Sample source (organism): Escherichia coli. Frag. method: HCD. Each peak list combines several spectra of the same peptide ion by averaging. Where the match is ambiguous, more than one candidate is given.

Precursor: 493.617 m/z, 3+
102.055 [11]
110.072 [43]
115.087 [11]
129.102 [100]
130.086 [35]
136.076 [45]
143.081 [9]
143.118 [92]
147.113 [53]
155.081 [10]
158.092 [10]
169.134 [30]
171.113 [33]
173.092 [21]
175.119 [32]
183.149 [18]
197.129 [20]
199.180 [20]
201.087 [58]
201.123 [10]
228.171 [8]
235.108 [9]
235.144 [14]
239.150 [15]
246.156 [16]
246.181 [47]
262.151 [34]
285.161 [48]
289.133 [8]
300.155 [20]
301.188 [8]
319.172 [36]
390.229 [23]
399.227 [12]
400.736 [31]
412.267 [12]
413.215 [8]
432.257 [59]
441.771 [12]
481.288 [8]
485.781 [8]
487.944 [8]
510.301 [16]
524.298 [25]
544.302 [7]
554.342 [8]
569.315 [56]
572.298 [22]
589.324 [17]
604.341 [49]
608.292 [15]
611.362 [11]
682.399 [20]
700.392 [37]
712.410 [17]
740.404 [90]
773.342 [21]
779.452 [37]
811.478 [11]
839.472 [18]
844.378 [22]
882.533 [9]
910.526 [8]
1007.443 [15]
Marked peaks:
175.12,y1 +R
262.15,y2 +S
319.17,y3 +G
432.26,y4 +L
569.32,y5 +H
285.16,y5++
682.40,y6 +L
779.45,y7 +P
390.23,y7++
412.27,b4
572.30,b5 +C[Carbamidomethyl]
700.39,b6 +K
399.23,b7++ +P
910.53,b8 +L
524.30,b9++ +H
158.09,y1-NH3
239.15,b2-NH3
544.30,a5
882.53,a8
487.94,prec-NH3+++
110.07,imm(H)
First choice: VRGVC[Carbamidomethyl]KPLHLGSR [99%]
Modifications: carbamidomethylation on C5; Molecular formula: C63H111N23O16S; Theoretical neutral mass: 1477.8300 Da; Explained intensity: 34%; Source protein: 1,4-dihydroxy-2-naphthoyl-CoA hydrolase (menI, P77781); Residues: 98-110; Protein's organism: Escherichia coli; Order taken from the database: V1-V4